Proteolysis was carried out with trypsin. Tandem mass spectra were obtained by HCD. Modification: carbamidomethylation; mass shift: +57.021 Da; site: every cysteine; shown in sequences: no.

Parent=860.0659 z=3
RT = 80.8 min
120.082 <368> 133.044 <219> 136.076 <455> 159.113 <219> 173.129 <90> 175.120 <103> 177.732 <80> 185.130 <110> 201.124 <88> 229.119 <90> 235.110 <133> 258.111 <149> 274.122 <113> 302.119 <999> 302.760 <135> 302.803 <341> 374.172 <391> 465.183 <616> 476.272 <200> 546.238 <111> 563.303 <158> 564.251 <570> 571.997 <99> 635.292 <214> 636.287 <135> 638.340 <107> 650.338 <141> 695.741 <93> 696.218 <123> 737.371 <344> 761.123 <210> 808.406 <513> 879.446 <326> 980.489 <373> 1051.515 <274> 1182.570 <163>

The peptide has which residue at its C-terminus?
Lysine, K.

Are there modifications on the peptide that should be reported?
Yes: formylation on the N-terminus.

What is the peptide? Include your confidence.
[+27.9949]-LCYVALDFEQEMATAASSSSLEK
Conf.: good

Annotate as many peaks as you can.
120.082 imm F
133.044 imm C(cam)
136.076 imm Y
173.129 int(SL-CO)
185.130 int(AL)
201.124 int(SL)
229.119 int(LD)
258.111 int(EQ)
274.122 a2
302.119 b2
465.183 b3
476.272 y4
546.238 b4-H2O
563.303 y5
564.251 b4
635.292 b5
650.338 y6
737.371 y7
808.406 y8
879.446 y9
980.489 y10
1051.515 y11
1182.570 y12